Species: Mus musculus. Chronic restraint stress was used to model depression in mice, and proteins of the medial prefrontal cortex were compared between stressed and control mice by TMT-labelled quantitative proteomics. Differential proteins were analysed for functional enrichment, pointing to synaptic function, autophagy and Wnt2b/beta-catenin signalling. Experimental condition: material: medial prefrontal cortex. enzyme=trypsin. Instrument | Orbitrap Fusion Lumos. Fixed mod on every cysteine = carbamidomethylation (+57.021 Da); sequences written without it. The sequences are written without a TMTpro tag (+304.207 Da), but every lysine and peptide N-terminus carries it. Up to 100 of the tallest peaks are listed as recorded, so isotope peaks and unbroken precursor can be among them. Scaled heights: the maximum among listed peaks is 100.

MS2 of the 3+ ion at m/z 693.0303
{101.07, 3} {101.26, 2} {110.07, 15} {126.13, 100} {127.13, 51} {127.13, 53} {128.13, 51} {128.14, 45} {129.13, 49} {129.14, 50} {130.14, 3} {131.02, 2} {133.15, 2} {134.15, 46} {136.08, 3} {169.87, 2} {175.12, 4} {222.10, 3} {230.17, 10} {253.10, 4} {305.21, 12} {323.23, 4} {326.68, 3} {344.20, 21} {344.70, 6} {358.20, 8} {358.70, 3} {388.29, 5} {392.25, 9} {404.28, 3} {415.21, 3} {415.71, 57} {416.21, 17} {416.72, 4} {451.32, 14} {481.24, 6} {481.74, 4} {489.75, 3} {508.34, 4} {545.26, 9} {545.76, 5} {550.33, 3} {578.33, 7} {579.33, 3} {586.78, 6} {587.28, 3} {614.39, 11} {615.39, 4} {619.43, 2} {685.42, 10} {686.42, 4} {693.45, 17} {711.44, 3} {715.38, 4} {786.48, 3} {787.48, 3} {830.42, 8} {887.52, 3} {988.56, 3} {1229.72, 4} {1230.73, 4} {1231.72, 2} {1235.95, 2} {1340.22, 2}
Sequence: SWHDMQTTTAYK
Reliability: 99%
Modifications: only the fixed ones
Elemental formula: C80[13C]14H143N19[15N]4O27S
Monoisotopic mass: 2076.0596 Da
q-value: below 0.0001
Species: Mus musculus
Measured neutral mass: 2076.069 Da
Stretches of unproven order: none
Identified fragments: 451.32 (y(1)), 614.39 (y(2)), 685.42 (y(3)), 786.48 (y(4)), 887.52 (y(5)), 988.56 (y(6)), 392.25 (b(1)), 578.33 (b(2)), 715.38 (b(3)), 358.20 (b(3)++), 830.42 (b(4)), 415.71 (b(4)++), 481.24 (b(5)++), 545.26 (b(6)++), 586.78 (b(7)-H2O++), 550.33 (a(2)), 253.10 (int. HD), 101.07 (Imm-Q), 110.07 (Imm-H), 136.08 (Imm-Y), 305.21 (intact tag), 126.13 (reporter), 127.13 (reporter), 127.13 (reporter), 128.13 (reporter), 128.14 (reporter), 129.13 (reporter), 129.14 (reporter), 130.14 (reporter), 133.15 (reporter), 134.15 (reporter), 358.70 (b(3)++ 13C), 416.21 (b(4)++ 13C), 416.72 (b(4)++ 13C2), 481.74 (b(5)++ 13C), 545.76 (b(6)++ 13C), 579.33 (b(2) 13C), 587.28 (b(7)-H2O++ 13C), 615.39 (y(2) 13C), 686.42 (y(3) 13C), 787.48 (y(4) 13C)